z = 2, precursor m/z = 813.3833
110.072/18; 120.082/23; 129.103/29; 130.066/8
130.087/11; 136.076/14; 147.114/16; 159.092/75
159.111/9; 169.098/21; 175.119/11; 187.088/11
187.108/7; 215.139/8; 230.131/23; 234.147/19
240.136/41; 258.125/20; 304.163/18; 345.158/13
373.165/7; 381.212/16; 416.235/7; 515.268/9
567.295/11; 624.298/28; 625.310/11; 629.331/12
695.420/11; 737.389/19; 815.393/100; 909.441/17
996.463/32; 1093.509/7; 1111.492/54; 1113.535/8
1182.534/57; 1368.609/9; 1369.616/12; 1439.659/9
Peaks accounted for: 120.08 [immonium F] | 129.10 [y1-H2O] | 130.09 [y1-NH3] | 147.11 [y1] | 159.09 [immonium W] | 159.11 [a2] | 169.10 [b2-H2O] | 187.11 [b2] | 230.13 [int AW-CO] | 234.15 [y2] | 240.14 [b3-H2O] | 258.13 [int AW] | 345.16 [int SAW] | 381.21 [y3] | 515.27 [b5] | 624.30 [y6] | 737.39 [y7] | 909.44 [y9] | 996.46 [y10] | 1111.49 [y11] | 1182.53 [y12] | 1368.61 [y13] | 1369.62 [y13 M+1] | 1439.66 [y14]
Best match: VSAWADSGDIGGEFSK
Estimated confidence: high
Other candidates: none
Chemical formula: C71H104N18O26 | Mass error: +9.3 ppm | Bond coverage: 11 of 15 | Organism: Saccharomyces cerevisiae | Peptide ends: one end was not made by the enzyme | Order not fixed by the main ion series: V1-S2, G8-D9, G11-E13

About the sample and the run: Taxonomy: Saccharomyces cerevisiae. The sample: material: mitochondria; genotype: fmp40 deletion; method: Orbitrap Exploris 480, DDA positive mode. Protease: trypsin. For these spectra the fragmentation method was HCD.